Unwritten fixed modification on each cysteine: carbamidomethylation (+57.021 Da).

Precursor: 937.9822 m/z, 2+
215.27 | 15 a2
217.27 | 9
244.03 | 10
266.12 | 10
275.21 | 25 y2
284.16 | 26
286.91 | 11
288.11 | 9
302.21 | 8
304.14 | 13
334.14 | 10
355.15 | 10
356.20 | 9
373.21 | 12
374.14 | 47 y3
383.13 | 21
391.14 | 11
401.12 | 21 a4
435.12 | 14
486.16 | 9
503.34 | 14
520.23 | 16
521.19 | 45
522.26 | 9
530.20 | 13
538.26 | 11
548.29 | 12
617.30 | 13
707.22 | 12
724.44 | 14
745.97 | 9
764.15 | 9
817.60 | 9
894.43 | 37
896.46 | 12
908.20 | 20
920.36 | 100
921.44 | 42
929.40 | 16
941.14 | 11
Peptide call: ELADQYHLETVSDVKK
Estimated probability: 60%
Close rivals: none
Precursor neutral mass: 1873.950 Da

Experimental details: Sample species: Bacillus subtilis subsp. subtilis NCIB 3610 = ATCC 6051 = DSM 10. The peptides result from digestion with trypsin. The spectra were recorded with HCD fragmentation. Fragments were measured at unit resolution, so match them within 0.5 m/z.